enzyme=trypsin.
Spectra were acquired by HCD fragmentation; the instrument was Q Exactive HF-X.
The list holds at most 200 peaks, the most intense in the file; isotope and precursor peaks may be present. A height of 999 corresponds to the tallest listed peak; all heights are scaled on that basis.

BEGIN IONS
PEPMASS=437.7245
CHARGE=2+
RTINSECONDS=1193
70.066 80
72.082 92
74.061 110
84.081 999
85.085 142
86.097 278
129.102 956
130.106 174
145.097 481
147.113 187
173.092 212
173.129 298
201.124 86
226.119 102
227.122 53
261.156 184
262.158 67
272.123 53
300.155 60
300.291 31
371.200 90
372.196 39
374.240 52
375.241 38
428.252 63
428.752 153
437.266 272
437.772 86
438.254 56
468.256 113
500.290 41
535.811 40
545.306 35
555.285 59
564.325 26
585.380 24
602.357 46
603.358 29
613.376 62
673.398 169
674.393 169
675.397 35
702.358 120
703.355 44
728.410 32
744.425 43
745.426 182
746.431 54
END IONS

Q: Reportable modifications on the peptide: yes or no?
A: No, none.

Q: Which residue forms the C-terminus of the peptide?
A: K (lysine).

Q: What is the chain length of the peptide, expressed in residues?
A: The peptide is 8 residues long.

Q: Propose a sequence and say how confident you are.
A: TAFSPHSK (99%)

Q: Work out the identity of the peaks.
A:
70.066: immonium P
74.061: a1
84.081: immonium K-NH3
85.085: immonium K-NH3 isotope
129.102: y1-H2O
130.106: y1-H2O isotope
145.097: a2
147.113: y1
173.092: b2
226.119: y4-NH3^2
371.200: y3
468.256: y4
555.285: y5
702.358: y6
703.355: y6 isotope

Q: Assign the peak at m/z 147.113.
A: The ion at m/z 147.113 is y1, corresponding to the last residue (K), charge 1+.